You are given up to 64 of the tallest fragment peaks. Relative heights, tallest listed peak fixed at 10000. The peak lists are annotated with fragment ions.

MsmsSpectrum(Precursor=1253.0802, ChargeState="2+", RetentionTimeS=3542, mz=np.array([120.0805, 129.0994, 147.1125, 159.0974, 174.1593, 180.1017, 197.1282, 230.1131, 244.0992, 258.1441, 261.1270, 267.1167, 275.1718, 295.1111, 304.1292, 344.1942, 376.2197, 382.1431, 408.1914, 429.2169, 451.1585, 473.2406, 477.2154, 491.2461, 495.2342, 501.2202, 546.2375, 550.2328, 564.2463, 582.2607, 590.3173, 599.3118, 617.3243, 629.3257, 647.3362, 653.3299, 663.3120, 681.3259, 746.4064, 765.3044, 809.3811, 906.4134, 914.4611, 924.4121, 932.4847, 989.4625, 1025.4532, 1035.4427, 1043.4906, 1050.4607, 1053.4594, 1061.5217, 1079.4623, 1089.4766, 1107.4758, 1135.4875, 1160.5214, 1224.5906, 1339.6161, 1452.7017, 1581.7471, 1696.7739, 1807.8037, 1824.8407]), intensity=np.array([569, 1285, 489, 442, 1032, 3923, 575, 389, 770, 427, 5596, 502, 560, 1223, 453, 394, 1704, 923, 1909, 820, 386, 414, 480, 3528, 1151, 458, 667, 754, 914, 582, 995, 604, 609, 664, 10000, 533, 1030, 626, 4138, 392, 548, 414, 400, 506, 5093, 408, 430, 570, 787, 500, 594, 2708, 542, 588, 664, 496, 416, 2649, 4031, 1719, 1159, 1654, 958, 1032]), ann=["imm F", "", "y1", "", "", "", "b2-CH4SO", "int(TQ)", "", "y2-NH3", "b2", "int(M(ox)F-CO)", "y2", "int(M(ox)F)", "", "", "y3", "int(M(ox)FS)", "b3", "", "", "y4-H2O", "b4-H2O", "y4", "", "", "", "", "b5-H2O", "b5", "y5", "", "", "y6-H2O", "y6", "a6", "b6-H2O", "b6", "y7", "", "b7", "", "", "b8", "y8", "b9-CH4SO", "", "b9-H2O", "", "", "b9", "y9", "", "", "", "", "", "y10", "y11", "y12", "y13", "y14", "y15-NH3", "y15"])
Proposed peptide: IM(ox)FSSVQDEIDYEWVGVDTQK
Confidence: 0.99
Monoisotopic mass: 2504.1417 Da
Intensity explained: 76%

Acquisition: Enzyme used for proteolysis: trypsin.